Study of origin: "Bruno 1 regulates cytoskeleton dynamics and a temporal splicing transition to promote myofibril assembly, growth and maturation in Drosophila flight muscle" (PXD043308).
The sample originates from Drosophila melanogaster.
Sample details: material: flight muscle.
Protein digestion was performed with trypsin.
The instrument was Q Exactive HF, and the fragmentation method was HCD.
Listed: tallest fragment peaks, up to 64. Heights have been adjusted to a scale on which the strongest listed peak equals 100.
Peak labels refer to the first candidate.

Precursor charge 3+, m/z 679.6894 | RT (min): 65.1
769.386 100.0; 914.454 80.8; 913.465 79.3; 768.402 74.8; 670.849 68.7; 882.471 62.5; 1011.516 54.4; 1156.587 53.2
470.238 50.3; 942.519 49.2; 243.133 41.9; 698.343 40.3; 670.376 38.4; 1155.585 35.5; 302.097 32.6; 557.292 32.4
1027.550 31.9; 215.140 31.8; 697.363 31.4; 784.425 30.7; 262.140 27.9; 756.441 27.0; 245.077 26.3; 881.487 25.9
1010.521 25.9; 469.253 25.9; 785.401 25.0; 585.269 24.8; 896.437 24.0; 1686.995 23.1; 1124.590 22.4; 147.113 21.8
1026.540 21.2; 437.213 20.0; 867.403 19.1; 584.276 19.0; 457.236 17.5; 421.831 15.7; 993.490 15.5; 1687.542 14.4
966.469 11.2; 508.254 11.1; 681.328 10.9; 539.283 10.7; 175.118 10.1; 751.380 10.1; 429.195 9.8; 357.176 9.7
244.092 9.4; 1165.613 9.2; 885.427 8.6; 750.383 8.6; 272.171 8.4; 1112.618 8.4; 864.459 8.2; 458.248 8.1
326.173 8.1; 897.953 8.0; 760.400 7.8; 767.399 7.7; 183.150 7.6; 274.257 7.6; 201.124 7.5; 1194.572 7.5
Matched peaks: [(147.113, "y1"), (262.140, "y2"), (470.238, "y4"), (585.269, "y5"), (698.343, "y6"), (769.386, "y7"), (882.471, "y8"), (1011.516, "y9"), (1124.590, "y10"), (557.292, "b5"), (670.376, "b6"), (784.425, "b7"), (913.465, "b8"), (457.236, "b8++"), (1026.540, "b9"), (1155.585, "b10"), (681.328, "y6-NH3"), (751.380, "y7-H2O"), (864.459, "y8-H2O"), (993.490, "y9-H2O"), (539.283, "b5-H2O"), (767.399, "b7-NH3"), (896.437, "b8-NH3"), (215.140, "int(LE-CO)"), (243.133, "int(LE)"), (244.092, "int(NE)"), (357.176, "int(INE)"), (429.195, "int(LEAD)"), (437.213, "int(ALDH)")]
Possible sequences:
#1 KLEADINELEIALDHAN[+0.9840]K, probability 95%
Calculated mass: 2036.0426 Da
Intensity explained: 52%
Cleavages seen: 12 of 17
Measured neutral mass: 2036.046 Da